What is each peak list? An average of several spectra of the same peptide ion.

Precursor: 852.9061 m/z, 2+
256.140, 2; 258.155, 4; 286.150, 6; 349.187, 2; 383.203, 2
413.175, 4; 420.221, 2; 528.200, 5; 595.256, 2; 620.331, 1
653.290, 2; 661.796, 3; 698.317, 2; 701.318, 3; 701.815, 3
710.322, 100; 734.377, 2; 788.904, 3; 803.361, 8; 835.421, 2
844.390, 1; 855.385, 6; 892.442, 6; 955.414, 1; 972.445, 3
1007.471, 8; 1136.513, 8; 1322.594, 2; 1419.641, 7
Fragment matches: {"y3": 349.187, "y4": 420.221, "y6": 620.331, "y7": 734.377, "y8": 835.421, "y9": 892.442, "y10": 1007.471, "y11": 1136.513, "y12": 1322.594, "y12^2": 661.796, "y13": 1419.641, "y13^2": 710.322, "y14^2": 803.361, "b2": 286.150, "b3": 383.203, "b5": 698.317, "y12-NH3^2": 653.290, "y13-H2O^2": 701.318, "y13-NH3^2": 701.815, "a2": 258.155, "precursor-NH3^2": 844.390, "internal PWE": 413.175, "internal PWED": 528.200}
Putative IDs: {"VWPWEDGTNSLAMAK": 0.99}
Formula: C77H113N19O23S
Theoretical neutral mass: 1703.7977 Da
Backbone bonds with an ion: 11 of 14
Order not shown by the fragments: S10-L11, M13-K15

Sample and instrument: The sample was taken from Zea mays. Fragmentation mode: CID.